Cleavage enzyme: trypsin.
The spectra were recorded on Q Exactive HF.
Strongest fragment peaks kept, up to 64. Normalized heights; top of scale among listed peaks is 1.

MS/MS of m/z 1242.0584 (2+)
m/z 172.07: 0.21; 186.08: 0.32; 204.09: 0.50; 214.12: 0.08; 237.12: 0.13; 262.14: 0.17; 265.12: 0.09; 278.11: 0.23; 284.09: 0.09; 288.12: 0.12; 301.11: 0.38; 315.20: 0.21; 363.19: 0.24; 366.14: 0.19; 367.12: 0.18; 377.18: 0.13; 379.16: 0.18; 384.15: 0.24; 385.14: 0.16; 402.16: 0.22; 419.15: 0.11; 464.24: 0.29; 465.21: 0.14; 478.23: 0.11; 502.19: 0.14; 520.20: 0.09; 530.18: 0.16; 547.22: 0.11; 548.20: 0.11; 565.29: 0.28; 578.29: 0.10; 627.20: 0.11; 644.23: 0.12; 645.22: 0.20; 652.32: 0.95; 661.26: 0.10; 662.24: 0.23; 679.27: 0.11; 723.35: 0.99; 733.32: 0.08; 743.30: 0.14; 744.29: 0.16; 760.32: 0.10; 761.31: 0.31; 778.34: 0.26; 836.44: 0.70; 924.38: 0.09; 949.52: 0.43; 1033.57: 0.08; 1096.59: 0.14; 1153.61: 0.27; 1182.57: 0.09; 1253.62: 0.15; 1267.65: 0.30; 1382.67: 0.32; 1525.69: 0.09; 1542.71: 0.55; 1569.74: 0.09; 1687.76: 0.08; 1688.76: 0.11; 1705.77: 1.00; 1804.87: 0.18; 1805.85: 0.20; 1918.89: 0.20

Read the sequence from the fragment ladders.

A neutral mass of 2482.102 Da follows from the precursor at m/z 1242.0584 with charge 2+.

The y ladder begins at 19.018 (water plus a proton) and is read from the C-terminus:
y2 262.14: +243.12 = a gap that may be D + K, or R + S (this step gives no order)
y3 363.19: +101.05 = T
y4 464.24: +101.05 = T
y5 565.29: +101.05 = T
y6 652.32: +87.03 = S
y7 723.35: +71.03 = A
y8 836.44: +113.09 = L/I
y9 949.52: +113.08 = L/I
y10 1096.59: +147.07 = F
y11 1153.61: +57.02 = G
y12 1267.65: +114.04 = N
y13 1382.67: +115.02 = D
y14 1542.71: +160.04 = C(+57.02)
y15 1705.77: +163.06 = Y
y17 1918.89: +213.12 = a gap that may be G + R, or N + V (this step gives no order)
Mass difference, last y ion to MH+: 564.22 = a gap, left open

b series, N-terminal residue first, counted from a proton (1.007):
b2 172.07: +171.06 = a gap that may be G + N (this step gives no order)
b3 301.11: +129.04 = E
b4 402.16: +101.05 = T
b6 679.27: +277.11 = a gap that may be N + Y (this step gives no order)
b7 778.34: +99.07 = V

Joining the ladders at b 402.16 and y 1918.89: 163.07 = Y
Joining the ladders at b 679.27 and y 1918.89: 114.04 = N

The steps fix {171.06}ETYNVYC(cam)DNGFLLASTTT{243.12}, where a mass stands for residues that they leave open. L stands for leucine or isoleucine, which have the same mass.

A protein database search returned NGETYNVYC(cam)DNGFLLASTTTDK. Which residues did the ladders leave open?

171.06 Da is NG, whose residues add up to 171.064.
243.12 Da is DK, whose residues add up to 243.122.
The whole peptide comes to 2482.096 Da, against 2482.102 measured.

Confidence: 99%
Interpreted peaks:
262.14	y2
363.19	y3
464.24	y4
565.29	y5
652.32	y6
723.35	y7
836.44	y8
949.52	y9
1096.59	y10
1153.61	y11
1267.65	y12
1382.67	y13
1542.71	y14
1705.77	y15
1918.89	y17
172.07	b2
301.11	b3
402.16	b4
679.27	b6
778.34	b7
1525.69	y14-NH3
1687.76	y15-H2O
1688.76	y15-NH3
284.09	b3-NH3
384.15	b4-H2O
385.14	b4-NH3
547.22	b5-H2O
548.20	b5-NH3
661.26	b6-H2O
662.24	b6-NH3
760.32	b7-H2O
761.31	b7-NH3
924.38	b8-NH3
214.12	NV internal
237.12	TY-CO internal
265.12	TY internal
278.11	YN internal
288.12	GET internal
377.18	YNV internal
379.16	TYN internal
478.23	TYNV internal